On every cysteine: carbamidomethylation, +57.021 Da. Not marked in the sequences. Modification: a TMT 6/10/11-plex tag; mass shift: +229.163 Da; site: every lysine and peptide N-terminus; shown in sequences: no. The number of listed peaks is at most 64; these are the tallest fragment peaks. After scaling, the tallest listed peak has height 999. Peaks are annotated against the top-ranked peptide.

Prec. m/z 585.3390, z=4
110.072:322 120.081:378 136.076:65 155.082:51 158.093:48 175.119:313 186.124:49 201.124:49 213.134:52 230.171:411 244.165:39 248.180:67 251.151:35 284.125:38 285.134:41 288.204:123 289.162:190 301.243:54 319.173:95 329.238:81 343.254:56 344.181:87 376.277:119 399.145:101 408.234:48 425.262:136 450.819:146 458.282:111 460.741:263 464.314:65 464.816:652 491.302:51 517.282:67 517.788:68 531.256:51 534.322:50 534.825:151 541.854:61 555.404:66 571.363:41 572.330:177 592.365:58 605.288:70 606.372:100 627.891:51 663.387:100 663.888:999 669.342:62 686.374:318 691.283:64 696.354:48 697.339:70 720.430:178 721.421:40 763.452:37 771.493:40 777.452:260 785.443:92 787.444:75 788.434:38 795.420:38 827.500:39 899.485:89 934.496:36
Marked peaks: y1 +R (175.119), y2 +L (288.204), y3 +H (425.262), y3^2+ (213.134), y4 +F (572.330), y5 +N (686.374), y6 +V (785.443), y7 +N (899.485), b1 +V (329.238), b2 +E (458.282), b3 +L (571.363), b4^2+ +K (464.816), b6^2+ +PG (541.854), b7^2+ +E (606.372), b8^2+ +D (663.888), b9^2+ +L (720.430), b10^2+ +N (777.452), y1-NH3 (158.093), y3-NH3 (408.234), y5-NH3 (669.342), y12-NH3^2+ (697.339), a1 (301.243), int(PG) (155.082), int(HL) (251.151), int(PGE) (284.125), int(FH) (285.134), H immonium (110.072), F immonium (120.081), tag ion (230.171)
Proposed peptide: VELKPGEDLNVNFHLR
ID confidence: 75%

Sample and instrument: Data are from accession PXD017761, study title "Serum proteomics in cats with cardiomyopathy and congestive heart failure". The sample originates from Felis catus. Sample details: material: serum. Digestion enzyme: trypsin. Mass spectrometer: Q Exactive.